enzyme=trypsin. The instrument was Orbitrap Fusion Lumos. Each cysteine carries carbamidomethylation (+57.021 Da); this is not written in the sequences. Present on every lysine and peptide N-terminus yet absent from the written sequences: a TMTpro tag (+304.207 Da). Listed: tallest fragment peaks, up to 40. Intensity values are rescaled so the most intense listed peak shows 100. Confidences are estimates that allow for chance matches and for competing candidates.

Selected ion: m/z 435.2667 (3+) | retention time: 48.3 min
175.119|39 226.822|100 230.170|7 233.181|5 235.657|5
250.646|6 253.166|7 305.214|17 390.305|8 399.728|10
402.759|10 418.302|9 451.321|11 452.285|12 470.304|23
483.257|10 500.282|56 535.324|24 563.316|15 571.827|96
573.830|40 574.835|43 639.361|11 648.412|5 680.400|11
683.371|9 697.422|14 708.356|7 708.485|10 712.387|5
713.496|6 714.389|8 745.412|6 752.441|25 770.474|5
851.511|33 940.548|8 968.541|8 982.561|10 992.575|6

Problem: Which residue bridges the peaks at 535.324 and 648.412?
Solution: The gap amounts to 113.088; the matching residue is leucine or isoleucine (L/I) at residue mass 113.084.

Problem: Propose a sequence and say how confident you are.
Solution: MVIRPVER
P(correct): 0.95

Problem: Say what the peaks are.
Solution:
m/z 500.282: y4
m/z 175.119: y1
m/z 851.511: y7-NH3
m/z 752.441: y6-NH3
m/z 535.324: b2
m/z 305.214: intact tag
m/z 639.361: y5-NH3
m/z 483.257: y4-NH3
m/z 402.759: b4^2
m/z 250.646: y4^2
m/z 648.412: b3

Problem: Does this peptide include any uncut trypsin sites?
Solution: No missed cleavages.

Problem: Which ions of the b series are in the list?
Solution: b2, b3 and b4.